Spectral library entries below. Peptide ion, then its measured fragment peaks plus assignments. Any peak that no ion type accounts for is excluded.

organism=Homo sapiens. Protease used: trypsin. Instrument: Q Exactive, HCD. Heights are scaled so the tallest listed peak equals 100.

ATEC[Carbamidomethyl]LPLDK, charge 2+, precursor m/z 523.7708
[
> Mz 74.061 Int 9 (immonium T)
> Mz 84.046 Int 11 (immonium E-H2O)
> Mz 84.082 Int 15 (immonium K-NH3)
> Mz 86.097 Int 100 (immonium L/I)
> Mz 88.040 Int 5 (immonium D)
> Mz 102.056 Int 24 (immonium E)
> Mz 129.104 Int 21 (y_1-H2O+)
> Mz 130.087 Int 10 (y_1-NH3+)
> Mz 133.045 Int 5 (immonium C(cam))
> Mz 145.099 Int 22 (a_2+)
> Mz 147.114 Int 18 (y_1+)
> Mz 155.083 Int 14 (b_2-H2O+)
> Mz 173.094 Int 16 (b_2+)
> Mz 262.144 Int 13 (y_2+)
> Mz 284.127 Int 3 (b_3-H2O+)
> Mz 326.174 Int 8 (PLD internal)
> Mz 472.284 Int 47 (y_4+)
> Mz 514.763 Int 3 (precursor-H2O++)
> Mz 585.365 Int 9 (y_5+)
> Mz 745.400 Int 17 (y_6+)
> Mz 856.423 Int 4 (y_7-H2O+)
> Mz 874.448 Int 16 (y_7+)
]
Estimated confidence: secure, 99%